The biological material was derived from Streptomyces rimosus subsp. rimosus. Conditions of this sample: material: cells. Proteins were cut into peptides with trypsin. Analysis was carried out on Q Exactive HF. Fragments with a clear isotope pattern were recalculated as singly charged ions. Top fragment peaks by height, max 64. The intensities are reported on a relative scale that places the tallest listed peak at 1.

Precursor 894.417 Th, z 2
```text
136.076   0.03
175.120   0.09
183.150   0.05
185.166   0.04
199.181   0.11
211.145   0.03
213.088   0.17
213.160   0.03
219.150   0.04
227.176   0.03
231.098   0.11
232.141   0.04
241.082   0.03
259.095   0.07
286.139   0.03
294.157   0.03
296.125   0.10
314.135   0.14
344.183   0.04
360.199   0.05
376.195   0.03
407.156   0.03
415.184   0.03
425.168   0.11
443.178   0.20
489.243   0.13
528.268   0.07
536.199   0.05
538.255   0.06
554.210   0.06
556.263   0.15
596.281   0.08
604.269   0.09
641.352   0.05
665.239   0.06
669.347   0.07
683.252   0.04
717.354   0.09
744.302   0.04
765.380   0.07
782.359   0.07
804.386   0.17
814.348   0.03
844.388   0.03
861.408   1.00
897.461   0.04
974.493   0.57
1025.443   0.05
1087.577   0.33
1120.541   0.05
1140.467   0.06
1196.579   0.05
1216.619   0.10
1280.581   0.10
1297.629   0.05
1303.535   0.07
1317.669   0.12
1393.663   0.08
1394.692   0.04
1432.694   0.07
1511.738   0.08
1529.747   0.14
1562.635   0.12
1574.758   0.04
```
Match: EEPDTELLGSLDEQGR
How sure: firm, 99%
Elemental formula: C73H118N20O32 | Calculated mass: 1786.8221 Da | Intensity explained: 72%
Peaks accounted for: 175.120 is y1 +R, 232.141 is y2 +G, 360.199 is y3 +Q, 489.243 is y4 +E, 604.269 is y5 +D, 717.354 is y6 +L, 804.386 is y7 +S, 861.408 is y8 +G, 974.493 is y9 +L, 1087.577 is y10 +L, 1216.619 is y11 +E, 1317.669 is y12 +T, 1432.694 is y13 +D, 1529.747 is y14 +P, 765.380 is y14++, 259.095 is b2 +EE, 814.348 is b7, 844.388 is y8-NH3, 1511.738 is y14-H2O, 241.082 is b2-H2O, 554.210 is b5-H2O, 683.252 is b6-H2O, 231.098 is a2, 199.181 is internal-LL-CO, 213.088 is internal-PD, 227.176 is internal-LL, 296.125 is internal-PDT-H2O, 314.135 is internal-PDT, 344.183 is internal-TEL, 443.178 is internal-EPDT, 556.263 is internal-PDTEL, 669.347 is internal-PDTELL